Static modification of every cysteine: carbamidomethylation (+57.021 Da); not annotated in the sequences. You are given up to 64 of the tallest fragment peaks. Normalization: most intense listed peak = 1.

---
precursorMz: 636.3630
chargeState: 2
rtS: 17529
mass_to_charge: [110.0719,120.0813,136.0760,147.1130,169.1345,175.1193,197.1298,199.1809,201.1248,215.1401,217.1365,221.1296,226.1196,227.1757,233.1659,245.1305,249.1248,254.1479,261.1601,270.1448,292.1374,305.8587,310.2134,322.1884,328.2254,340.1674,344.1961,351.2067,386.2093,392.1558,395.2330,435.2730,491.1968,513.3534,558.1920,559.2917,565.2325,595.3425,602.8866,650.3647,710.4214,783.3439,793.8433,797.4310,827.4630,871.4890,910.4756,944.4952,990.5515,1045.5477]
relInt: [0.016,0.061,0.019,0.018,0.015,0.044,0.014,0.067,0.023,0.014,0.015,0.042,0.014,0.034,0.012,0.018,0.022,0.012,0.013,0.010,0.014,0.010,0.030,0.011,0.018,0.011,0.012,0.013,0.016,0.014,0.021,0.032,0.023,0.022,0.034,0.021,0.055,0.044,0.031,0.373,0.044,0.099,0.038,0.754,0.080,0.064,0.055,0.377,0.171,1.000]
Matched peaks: {"y(1)+ +R": 175.1193, "y(2)+ +F": 322.1884, "y(3)+ +L": 435.2730, "y(6)+ +GSA": 650.3647, "y(7)+ +F": 797.4310, "y(8)+ +F": 944.4952, "y(9)+ +T": 1045.5477, "b(2)+ +LL": 227.1757, "b(3)+ +T": 328.2254, "b(3)-H2O+": 310.2134, "a(2)+": 199.1809, "int. LT-H2O": 197.1298, "int. LT": 215.1401, "int. TF-CO": 221.1296, "int. LF-CO": 233.1659, "int. TF": 249.1248, "int. LF": 261.1601, "imm. F": 120.0813}
Suggested sequence: LLTFFGSALFR (99%)
Modified residues: none
Mass error: +3.2 ppm
Intensity explained: 73%
Bond coverage: 7 of 10
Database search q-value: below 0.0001
Order not fixed by the main ion series: G6-A8

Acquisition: Species listed for the study: Homo sapiens and Toxoplasma gondii RH. Sample details: strain: RH AP2XII-1 mAID / AP2XI-2 mAID; material: infected human foreskin fibroblast cells; genotype: AP2XII-1 and AP2XI-2 conditional double knockdown (auxin-inducible degron); treatment: indole-3-acetic acid (AP2 depletion); time: 48 h; medium: DMEM with 10% fetal bovine serum. Proteins were cut into peptides with trypsin. Mass spectrometer used: Q Exactive HF.